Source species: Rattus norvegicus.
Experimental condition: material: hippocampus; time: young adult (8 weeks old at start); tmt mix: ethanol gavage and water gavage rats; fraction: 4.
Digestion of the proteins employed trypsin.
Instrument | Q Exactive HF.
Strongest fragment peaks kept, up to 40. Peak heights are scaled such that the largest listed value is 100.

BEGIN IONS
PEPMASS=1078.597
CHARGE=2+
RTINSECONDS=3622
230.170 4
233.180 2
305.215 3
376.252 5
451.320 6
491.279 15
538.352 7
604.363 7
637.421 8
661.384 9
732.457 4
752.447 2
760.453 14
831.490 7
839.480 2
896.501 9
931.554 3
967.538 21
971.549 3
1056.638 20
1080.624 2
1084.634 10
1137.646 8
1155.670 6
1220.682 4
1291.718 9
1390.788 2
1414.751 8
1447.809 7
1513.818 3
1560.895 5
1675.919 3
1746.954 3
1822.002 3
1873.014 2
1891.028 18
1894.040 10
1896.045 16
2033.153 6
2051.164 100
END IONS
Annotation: 451.320 = y1 | 538.352 = y2 | 637.421 = y3 | 752.447 = y4 | 839.480 = y5 | 896.501 = y6 | 967.538 = y7 | 1080.624 = y8 | 1137.646 = y9 | 376.252 = b1 | 491.279 = b2 | 604.363 = b3 | 661.384 = b4 | 760.453 = b5 | 831.490 = b6 | 732.457 = a5 | 305.215 = intact tag
ID: [+304.2071]-ADIGVAM[+57.0215]GIAGSDVSK[+304.2071]
Confidence: good
Next best: none found
Modified residues: a TMTpro tag on the N-terminus, carbamidomethylation on M7 and a TMTpro tag on K16
Chemical formula: C80[13C]14H160N20[15N]4O30S
Monoisotopic mass: 2155.1804 Da
Share of listed intensity explained: 34%
Cleavages seen: 15 of 15
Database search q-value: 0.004
Source protein: Sodium/potassium-transporting ATPase subunit alpha-3 (Atp1a3, P06687)
Protein positions: 718-733